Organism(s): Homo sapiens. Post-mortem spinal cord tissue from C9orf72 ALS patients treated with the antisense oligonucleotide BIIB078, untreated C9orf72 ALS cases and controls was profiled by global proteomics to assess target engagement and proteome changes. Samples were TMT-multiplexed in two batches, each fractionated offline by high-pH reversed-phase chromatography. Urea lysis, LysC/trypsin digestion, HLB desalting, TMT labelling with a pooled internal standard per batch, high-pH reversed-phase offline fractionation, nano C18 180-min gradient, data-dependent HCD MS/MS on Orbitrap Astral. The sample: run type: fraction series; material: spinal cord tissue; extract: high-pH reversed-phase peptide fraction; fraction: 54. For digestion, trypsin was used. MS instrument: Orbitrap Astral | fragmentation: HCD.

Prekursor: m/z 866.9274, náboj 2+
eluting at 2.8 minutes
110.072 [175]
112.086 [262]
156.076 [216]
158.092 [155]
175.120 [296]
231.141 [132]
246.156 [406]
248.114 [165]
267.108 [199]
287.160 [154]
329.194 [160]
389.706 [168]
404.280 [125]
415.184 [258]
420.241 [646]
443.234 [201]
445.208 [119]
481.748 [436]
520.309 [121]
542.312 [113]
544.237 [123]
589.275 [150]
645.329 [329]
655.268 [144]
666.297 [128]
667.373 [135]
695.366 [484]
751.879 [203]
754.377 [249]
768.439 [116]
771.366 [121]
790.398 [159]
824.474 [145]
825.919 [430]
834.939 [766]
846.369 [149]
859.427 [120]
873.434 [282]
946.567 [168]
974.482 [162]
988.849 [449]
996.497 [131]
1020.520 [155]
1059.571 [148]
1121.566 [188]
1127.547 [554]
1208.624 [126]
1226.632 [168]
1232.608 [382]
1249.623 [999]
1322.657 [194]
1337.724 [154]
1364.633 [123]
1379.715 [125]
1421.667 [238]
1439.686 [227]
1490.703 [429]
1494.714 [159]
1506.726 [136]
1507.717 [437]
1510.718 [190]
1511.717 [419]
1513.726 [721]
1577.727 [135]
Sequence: (tmtpro)-DQFTTTEVNM(ox)AR
Probability correct: 99%
Molecular formula: C66[13C]7H118N18[15N]2O26S; Mass error: -1.1 ppm; Organism: Homo sapiens; Measured neutral mass: 1731.840 Da; Residues the ladder does not order: Q2-F3, T4-E7, N9-M10
Fragment ions: imm R-NH3 = 112.086, y1-NH3 = 158.092, y1 = 175.120, y2 = 246.156, y3-CH4SO = 329.194, b1 = 420.241, y4-CH4SO = 443.234, a2 = 520.309, y5-NH3 = 589.275, a3 = 667.373, b3 = 695.366, y10-CH4SO = 1121.566, b7 = 1127.547, b8-H2O = 1208.624, b8 = 1226.632, y11-CH4SO = 1249.623, b9-H2O = 1322.657